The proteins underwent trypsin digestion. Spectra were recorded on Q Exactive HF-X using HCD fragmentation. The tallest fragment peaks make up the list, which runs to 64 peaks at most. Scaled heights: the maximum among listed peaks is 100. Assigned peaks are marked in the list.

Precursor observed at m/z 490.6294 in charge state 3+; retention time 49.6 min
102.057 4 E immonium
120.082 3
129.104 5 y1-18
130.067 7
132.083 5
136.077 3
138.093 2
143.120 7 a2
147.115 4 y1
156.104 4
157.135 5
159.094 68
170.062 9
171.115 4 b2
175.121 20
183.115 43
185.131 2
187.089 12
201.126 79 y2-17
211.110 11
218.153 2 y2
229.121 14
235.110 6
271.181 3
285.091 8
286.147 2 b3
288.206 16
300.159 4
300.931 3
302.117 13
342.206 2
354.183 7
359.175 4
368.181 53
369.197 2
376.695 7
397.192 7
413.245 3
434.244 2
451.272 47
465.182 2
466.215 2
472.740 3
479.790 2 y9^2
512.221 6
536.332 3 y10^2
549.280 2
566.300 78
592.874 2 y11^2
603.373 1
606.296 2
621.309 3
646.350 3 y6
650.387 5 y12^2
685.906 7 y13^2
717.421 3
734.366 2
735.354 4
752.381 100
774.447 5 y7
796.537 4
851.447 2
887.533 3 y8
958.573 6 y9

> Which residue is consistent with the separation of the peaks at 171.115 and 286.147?
It works out to 115.032, which fits aspartate (D) (residue mass 115.027).

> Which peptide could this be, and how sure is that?
#1 VADLIALKADELAK (99%)
Apparently also in the isolation window: EVWDYIR/2 at m/z 490.75, with 175.121 -> y1, 229.121 -> b2, 288.206 -> y2, 451.272 -> y3, 566.300 -> y4, 752.381 -> y5, 851.447 -> y6